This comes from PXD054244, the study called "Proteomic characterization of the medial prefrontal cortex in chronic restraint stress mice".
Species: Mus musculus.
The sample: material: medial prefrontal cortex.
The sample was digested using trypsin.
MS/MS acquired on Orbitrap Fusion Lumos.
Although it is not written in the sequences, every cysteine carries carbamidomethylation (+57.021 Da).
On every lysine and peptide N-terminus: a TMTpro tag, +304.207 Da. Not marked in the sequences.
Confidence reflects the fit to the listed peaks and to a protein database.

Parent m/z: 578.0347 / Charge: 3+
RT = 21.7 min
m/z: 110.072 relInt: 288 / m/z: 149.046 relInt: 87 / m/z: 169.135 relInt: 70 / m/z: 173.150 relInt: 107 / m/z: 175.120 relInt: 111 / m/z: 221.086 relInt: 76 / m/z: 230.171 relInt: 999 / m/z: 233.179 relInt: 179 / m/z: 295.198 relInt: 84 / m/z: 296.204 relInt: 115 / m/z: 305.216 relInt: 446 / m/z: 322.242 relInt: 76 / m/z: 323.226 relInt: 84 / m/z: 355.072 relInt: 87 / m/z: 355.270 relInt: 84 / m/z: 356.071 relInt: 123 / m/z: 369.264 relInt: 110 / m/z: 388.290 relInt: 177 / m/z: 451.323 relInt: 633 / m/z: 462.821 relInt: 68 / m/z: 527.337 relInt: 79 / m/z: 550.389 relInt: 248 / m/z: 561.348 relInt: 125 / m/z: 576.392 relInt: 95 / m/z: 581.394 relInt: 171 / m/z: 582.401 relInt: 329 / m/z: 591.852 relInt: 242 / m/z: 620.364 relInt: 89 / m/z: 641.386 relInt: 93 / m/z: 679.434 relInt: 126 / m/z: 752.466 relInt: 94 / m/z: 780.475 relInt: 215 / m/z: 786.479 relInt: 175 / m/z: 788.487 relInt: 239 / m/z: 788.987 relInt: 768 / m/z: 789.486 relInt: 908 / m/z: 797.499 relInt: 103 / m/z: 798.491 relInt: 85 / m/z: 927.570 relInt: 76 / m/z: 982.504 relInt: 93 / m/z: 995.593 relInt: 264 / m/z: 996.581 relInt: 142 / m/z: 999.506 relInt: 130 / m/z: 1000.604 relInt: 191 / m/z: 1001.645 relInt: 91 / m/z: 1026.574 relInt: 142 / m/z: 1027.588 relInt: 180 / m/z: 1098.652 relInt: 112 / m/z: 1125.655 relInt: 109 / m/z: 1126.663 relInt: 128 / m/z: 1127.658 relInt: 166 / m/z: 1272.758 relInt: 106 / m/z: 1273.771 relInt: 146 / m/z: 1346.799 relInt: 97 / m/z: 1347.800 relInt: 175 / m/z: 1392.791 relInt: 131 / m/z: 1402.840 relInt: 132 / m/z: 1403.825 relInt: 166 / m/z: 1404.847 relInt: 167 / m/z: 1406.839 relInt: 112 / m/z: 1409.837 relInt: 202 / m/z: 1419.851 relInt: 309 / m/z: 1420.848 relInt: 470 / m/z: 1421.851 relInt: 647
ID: KTNTEVK - fairly confident, 90%
Modifications: only the fixed ones; Mass error: +6.4 ppm; Explained intensity: 17%; Bond coverage: 5 of 6; Precursor neutral mass: 1731.082 Da
Ions assigned: 451.323 y1; 305.216 intact tag; 550.389 y2; 591.852 b5 2+; 780.475 y4; 679.434 y3; 369.264 b1 2+; 641.386 b6 2+; 527.337 b4 2+